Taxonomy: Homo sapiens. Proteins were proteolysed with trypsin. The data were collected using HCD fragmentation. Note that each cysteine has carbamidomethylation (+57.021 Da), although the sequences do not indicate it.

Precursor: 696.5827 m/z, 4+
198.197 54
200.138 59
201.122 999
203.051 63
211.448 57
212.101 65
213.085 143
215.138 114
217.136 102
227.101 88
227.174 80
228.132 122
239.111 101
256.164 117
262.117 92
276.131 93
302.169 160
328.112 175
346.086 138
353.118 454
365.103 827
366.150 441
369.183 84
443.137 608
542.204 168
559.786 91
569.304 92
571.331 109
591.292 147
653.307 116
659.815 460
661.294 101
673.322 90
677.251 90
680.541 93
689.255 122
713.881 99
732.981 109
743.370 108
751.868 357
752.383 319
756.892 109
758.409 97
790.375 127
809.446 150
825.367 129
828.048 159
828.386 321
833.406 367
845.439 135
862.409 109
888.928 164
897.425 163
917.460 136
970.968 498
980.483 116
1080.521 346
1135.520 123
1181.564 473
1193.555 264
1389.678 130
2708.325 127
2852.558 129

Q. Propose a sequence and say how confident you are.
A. SLTPDDDVFQYLAHTYASRNPNMK [99%]

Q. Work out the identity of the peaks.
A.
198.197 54 unassigned
200.138 59 unassigned
201.122 999 b2
203.051 63 unassigned
211.448 57 unassigned
212.101 65 int(NP)
213.085 143 int(PD)
215.138 114 int(LT)
217.136 102 unassigned
227.101 88 unassigned
227.174 80 unassigned
228.132 122 unassigned
239.111 101 int(HT)
256.164 117 unassigned
262.117 92 unassigned
276.131 93 int(FQ)
302.169 160 b3
328.112 175 int(PDD)
346.086 138 int(DDD)
353.118 454 unassigned
365.103 827 unassigned
366.150 441 unassigned
369.183 84 unassigned
443.137 608 int(PDDD)
542.204 168 int(PDDDV)
559.786 91 unassigned
569.304 92 unassigned
571.331 109 unassigned
591.292 147 y10++
653.307 116 unassigned
659.815 460 y11++
661.294 101 unassigned
673.322 90 unassigned
677.251 90 unassigned
680.541 93 unassigned
689.255 122 unassigned
713.881 99 unassigned
732.981 109 unassigned
743.370 108 y13-NH3++
751.868 357 y13++
752.383 319 unassigned
756.892 109 unassigned
758.409 97 unassigned
790.375 127 unassigned
809.446 150 unassigned
825.367 129 unassigned
828.048 159 y21+++
828.386 321 y21+++ M+1
833.406 367 y14++
845.439 135 unassigned
862.409 109 unassigned
888.928 164 y15-NH3++
897.425 163 y15++
917.460 136 y8
970.968 498 y16++
980.483 116 unassigned
1080.521 346 y9
1135.520 123 y19++
1181.564 473 y10
1193.555 264 unassigned
1389.678 130 unassigned
2708.325 127 unassigned
2852.558 129 unassigned

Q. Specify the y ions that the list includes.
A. y8, y9, y10, y11, y13, y14, y15, y16, y19 and y21.

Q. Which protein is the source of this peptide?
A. Carboxypeptidase M (CPM, P14384), residues 214 to 237.

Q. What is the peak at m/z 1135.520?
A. You are looking at y19++ at m/z 1135.520, which corresponds to the last 19 residues (DDVFQYLAHTYASRNPNMK), charge 2+.